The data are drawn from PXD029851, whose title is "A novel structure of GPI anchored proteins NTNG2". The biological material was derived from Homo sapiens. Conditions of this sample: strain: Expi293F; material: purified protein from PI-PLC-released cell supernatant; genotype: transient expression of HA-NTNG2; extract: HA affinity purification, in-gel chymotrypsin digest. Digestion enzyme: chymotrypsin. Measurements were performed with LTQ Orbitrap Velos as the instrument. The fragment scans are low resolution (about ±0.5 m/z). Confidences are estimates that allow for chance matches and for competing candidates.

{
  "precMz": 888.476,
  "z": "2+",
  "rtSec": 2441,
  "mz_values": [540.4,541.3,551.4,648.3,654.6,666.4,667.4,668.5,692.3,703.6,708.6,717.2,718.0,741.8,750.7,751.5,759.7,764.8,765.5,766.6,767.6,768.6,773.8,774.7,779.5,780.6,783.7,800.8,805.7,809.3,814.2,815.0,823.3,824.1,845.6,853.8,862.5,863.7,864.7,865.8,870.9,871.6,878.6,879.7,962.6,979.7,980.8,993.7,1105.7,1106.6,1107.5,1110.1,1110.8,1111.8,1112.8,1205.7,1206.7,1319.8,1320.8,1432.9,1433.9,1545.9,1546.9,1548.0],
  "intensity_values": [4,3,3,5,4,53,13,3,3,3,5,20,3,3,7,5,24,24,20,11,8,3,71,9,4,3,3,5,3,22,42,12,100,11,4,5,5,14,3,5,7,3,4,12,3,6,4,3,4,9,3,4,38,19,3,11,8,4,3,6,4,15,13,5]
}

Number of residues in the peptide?
Number of residues: 16.

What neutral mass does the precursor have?
M = (m/z − 1.00728) × 2 = 1774.937 Da.

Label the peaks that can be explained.
823.3 [b15 2+], 773.8 [b14 2+], 666.4 [b6], 814.2 [b15-H2O 2+], 1110.8 [y10], 717.2 [b13 2+], 1111.8 [y10 iso1], 1545.9 [b14], 1546.9 [b14 iso1], 667.4 [b6 iso1], 879.7 [precursor-H2O 2+], 1205.7 [b11], 1106.6 [b10], 1206.7 [b11 iso1], 1432.9 [b13], 648.3 [b6-H2O], 1319.8 [b12], 1433.9 [b13 iso1], 1320.8 [b12 iso1], 1107.5 [b10 iso1], 783.7 [y7]

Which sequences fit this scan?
{"DKDSGYPETLVNLIVL": "99%"}

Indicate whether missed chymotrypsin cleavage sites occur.
The number of missed sites is 2: after L10 and L13.

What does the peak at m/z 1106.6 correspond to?
Identity of m/z 1106.6: b10 - the first 10 residues (DKDSGYPETL), charge 1+.